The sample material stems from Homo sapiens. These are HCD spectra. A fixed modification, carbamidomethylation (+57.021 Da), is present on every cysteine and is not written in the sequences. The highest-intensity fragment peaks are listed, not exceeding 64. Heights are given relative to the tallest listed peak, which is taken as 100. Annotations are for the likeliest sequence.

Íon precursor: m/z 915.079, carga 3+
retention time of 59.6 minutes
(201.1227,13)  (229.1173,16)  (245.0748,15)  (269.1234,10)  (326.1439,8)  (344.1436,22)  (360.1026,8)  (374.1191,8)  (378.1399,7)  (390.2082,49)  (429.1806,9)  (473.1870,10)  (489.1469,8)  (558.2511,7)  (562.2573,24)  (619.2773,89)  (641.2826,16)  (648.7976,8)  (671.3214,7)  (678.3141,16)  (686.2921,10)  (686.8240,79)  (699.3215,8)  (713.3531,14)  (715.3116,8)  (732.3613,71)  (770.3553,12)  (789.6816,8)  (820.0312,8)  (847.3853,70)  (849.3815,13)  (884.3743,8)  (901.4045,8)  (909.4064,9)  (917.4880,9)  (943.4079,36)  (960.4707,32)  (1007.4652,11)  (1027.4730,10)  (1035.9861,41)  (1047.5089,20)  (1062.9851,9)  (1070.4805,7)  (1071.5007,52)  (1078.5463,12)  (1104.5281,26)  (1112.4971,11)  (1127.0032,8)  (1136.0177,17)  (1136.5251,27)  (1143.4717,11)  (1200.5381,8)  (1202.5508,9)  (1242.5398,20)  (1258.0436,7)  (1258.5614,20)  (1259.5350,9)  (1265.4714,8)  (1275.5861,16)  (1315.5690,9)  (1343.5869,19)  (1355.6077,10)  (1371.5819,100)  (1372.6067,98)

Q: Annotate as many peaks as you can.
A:
390.21  y4
562.26  y6 +GD
619.28  y7 +G
732.36  y8 +L
847.39  y9 +D
960.47  y10 +L
1047.51  y11 +S
1104.53  y12 +G
1275.59  y14 +GN
686.82  y15 2+ +P
1007.47  y21 2+
1035.99  y22 2+ +G
1071.50  y23 2+ +A
1136.02  y24 2+ +E
1200.54  y25 2+ +E
1258.04  y26 2+ +D
1315.57  y27 2+ +D
229.12  b2 +LD
344.14  b3 +D
473.19  b4 +E
943.41  b9
1242.54  b12 +PAM
1371.58  b13 +E
686.29  b13 2+
1062.99  b21 2+
1258.56  y14-NH3
1355.61  y15-NH3
678.31  y15-NH3 2+
1027.47  y22-NH3 2+
201.12  a2
1343.59  a13
909.41  prec-NH3 3+
245.07  DE internal
269.12  PGN internal
326.14  PGNG internal
360.10  DDE internal
374.12  DEE internal
429.18  PAME internal
489.15  DDEE internal
1136.53  y24 2+ 13C

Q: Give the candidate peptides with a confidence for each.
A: LDDEEAGGRPAMEPGNGSLDLGGDSAGR
Match confidence: 0.99
Other candidates: none

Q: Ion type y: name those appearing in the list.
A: y4, y6, y7, y8, y9, y10, y11, y12, y14, y15, y21, y22, y23, y24, y25, y26 and y27.

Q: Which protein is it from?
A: Heterogeneous nuclear ribonucleoprotein U (HNRNPU, Q00839), residues 42 to 69.

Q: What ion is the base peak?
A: m/z 1371.5819: b13, the first 13 residues (LDDEEAGGRPAME), charge 1+.